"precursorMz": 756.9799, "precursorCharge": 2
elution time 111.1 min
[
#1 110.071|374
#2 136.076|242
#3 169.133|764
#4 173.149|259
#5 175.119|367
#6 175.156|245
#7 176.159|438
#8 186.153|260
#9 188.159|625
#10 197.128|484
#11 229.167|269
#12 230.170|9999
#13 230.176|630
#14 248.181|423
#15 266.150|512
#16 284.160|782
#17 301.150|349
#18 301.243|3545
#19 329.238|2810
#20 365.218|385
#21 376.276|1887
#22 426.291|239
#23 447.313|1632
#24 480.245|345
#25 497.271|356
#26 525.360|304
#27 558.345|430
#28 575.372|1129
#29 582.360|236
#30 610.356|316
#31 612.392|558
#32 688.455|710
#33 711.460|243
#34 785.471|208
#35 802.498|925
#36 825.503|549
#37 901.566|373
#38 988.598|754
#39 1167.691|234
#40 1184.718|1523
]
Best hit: (tmt)-VPVSVNLQAK(tmt)
Probability: 0.99
PTMs: a TMT 6/10/11-plex tag on the N-terminus and a TMT 6/10/11-plex tag on K10; Formula: C63[13C]8H123N15[15N]2O18; Calculated monoisotopic mass: 1511.9441 Da; Precursor error: +0.8 ppm; Share of listed intensity explained: 86%; Backbone bonds with an ion: 9 of 9; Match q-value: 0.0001; Neutral mass: 1511.945 Da; Order taken from the database: none
Peak annotations:
[
#1 110.071|374 (unassigned)
#2 136.076|242 (unassigned)
#3 169.133|764 (int(PV-CO))
#4 173.149|259 (unassigned)
#5 175.119|367 (unassigned)
#6 175.156|245 (unassigned)
#7 176.159|438 (unassigned)
#8 186.153|260 (unassigned)
#9 188.159|625 (unassigned)
#10 197.128|484 (int(PV))
#11 229.167|269 (unassigned)
#12 230.170|9999 (intact tag)
#13 230.176|630 (unassigned)
#14 248.181|423 (unassigned)
#15 266.150|512 (int(PVS-H2O))
#16 284.160|782 (int(PVS))
#17 301.150|349 (int(SVN))
#18 301.243|3545 (a_1)
#19 329.238|2810 (b_1)
#20 365.218|385 (unassigned)
#21 376.276|1887 (y_1)
#22 426.291|239 (b_2)
#23 447.313|1632 (y_2)
#24 480.245|345 (unassigned)
#25 497.271|356 (int(PVSVN))
#26 525.360|304 (b_3)
#27 558.345|430 (y_3-NH3)
#28 575.372|1129 (y_3)
#29 582.360|236 (unassigned)
#30 610.356|316 (int(PVSVNL))
#31 612.392|558 (b_4)
#32 688.455|710 (y_4)
#33 711.460|243 (b_5)
#34 785.471|208 (y_5-NH3)
#35 802.498|925 (y_5)
#36 825.503|549 (b_6)
#37 901.566|373 (y_6)
#38 988.598|754 (y_7)
#39 1167.691|234 (y_9-NH3)
#40 1184.718|1523 (y_9)
]

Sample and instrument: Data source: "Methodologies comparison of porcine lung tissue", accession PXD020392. The biological source of the sample is Sus scrofa domesticus. Lung proteins extracted by boiling in SDS/NP-40 lysis buffer, BCA and in-gel quantitation, TMT 11-plex labelling, peptide fractionation, Orbitrap LC-MS with MS2, SPS-MS3 or RTS-MS3 acquisition. Digestion protease: trypsin. These are HCD spectra acquired on Orbitrap Fusion Lumos.